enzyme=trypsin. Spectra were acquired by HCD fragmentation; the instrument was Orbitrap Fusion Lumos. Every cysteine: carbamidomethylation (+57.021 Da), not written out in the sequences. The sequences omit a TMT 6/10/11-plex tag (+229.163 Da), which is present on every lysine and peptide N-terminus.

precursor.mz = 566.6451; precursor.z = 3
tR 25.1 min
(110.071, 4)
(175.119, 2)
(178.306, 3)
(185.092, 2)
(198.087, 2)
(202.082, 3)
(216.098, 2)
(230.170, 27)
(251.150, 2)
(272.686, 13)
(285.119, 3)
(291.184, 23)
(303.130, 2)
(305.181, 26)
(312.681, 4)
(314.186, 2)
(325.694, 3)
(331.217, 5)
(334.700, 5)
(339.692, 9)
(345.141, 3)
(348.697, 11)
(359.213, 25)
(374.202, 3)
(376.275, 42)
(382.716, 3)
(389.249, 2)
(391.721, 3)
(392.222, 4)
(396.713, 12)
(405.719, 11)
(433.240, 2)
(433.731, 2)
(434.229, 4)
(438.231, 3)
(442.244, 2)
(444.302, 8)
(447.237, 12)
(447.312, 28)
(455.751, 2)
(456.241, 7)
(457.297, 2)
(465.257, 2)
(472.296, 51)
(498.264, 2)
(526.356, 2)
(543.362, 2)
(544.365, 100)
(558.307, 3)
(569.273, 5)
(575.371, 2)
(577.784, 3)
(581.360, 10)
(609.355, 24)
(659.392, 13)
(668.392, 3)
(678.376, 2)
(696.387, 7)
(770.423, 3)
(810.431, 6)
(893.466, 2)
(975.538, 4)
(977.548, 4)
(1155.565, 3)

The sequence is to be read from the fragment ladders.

From precursor m/z 566.6451 and charge 3+, the neutral mass comes to 1696.913 Da.

Reading from the C-terminal end, the y series starts at water plus a proton (19.018):
y1 376.275: +357.257 = K(+229.16)
y2 447.312: +71.037 = A
y3 544.365: +97.053 = P
y4 659.392: +115.027 = D
Difference between MH+ and the last y ion: 1038.53 = an unread stretch

From a start of one proton (1.007), the b ions read from the N-terminal end:
b1 359.213: +358.206 = E with the terminal +229.16
b2 472.296: +113.083 = L/I
b3 609.355: +137.059 = H
b4 696.387: +87.032 = S
b5 810.431: +114.044 = N

Joining the ladders at b 810.431 and y 659.392: 229.11 = maybe Q + T; order not shown

Partial sequence: ELHSN<229.11>DPAK. L is written for L/I.

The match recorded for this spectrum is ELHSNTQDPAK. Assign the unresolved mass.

TQ weighs 229.106, for the gap of 229.11.
Peptide mass: 1696.915 Da (calculated).

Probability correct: 99%
Peaks accounted for: 110.071 immonium H; 198.087 int. NT-18; 202.082 int. SN; 216.098 int. NT; 230.170 tag ion; 251.150 int. LH; 272.686 y3^2; 285.119 int. SNT-18; 303.130 int. SNT; 305.181 b3^2; 331.217 a1; 339.692 b4-18^2; 345.141 int. TQD; 348.697 b4^2; 359.213 b1; 376.275 y1; 396.713 b5-18^2; 405.719 b5^2; 444.302 a2; 447.237 b6-18^2; 447.312 y2; 456.241 b6^2; 472.296 b2; 526.356 y3-18; 544.365 y3; 569.273 b8-17^2; 577.784 b8^2; 581.360 a3; 609.355 b3; 659.392 y4; 668.392 a4; 678.376 b4-18; 696.387 b4; 770.423 y5-17; 810.431 b5; 893.466 b6-18